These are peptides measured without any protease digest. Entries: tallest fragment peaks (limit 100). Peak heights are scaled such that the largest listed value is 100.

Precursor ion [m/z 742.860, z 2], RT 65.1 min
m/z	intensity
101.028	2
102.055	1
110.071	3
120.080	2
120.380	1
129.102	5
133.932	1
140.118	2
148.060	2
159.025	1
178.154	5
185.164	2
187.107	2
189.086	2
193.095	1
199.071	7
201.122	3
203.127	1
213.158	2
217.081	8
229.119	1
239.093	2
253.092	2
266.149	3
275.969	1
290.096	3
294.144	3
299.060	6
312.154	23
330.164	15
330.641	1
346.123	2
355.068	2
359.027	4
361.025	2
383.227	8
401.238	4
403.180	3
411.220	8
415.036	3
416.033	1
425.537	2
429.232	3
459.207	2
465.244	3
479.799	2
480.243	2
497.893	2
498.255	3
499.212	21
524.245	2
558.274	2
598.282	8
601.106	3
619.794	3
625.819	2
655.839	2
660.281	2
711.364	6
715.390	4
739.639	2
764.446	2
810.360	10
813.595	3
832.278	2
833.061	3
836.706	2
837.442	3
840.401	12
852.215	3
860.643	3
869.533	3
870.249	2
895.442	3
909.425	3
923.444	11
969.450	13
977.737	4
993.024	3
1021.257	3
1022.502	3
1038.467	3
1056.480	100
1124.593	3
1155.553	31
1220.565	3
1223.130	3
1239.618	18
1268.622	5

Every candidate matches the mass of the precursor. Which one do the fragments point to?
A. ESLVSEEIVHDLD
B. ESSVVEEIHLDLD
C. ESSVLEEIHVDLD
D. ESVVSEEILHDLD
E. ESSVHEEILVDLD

The answer is A.

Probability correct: 0.99
Peak identities: {"1056.48": "y9", "1155.55": "y10", "312.15": "b3-H2O", "499.21": "y4", "330.16": "b3", "969.45": "y8", "840.40": "y7", "411.22": "b4-H2O", "217.08": "b2", "598.28": "y5", "199.07": "b2-H2O", "711.36": "y6", "1268.62": "y11", "401.24": "a4", "498.26": "b5-H2O", "429.23": "b4", "110.07": "imm(H)", "1038.47": "y9-H2O", "465.24": "internal IVHD", "201.12": "internal SL", "1220.57": "b11-H2O", "619.79": "b11^2+", "185.16": "internal LV-CO", "189.09": "a2", "187.11": "internal VS", "625.82": "y11-H2O^2+", "459.21": "internal SEEI", "346.12": "internal SEE", "253.09": "internal HD", "213.16": "internal LV", "102.06": "a1", "229.12": "y2-H2O"}
Apparently also in the isolation window: SSDLISIHSLADVE [z=2] - y1 148.06, b3 290.10, b4 403.18, b11 1124.59, b12 1239.62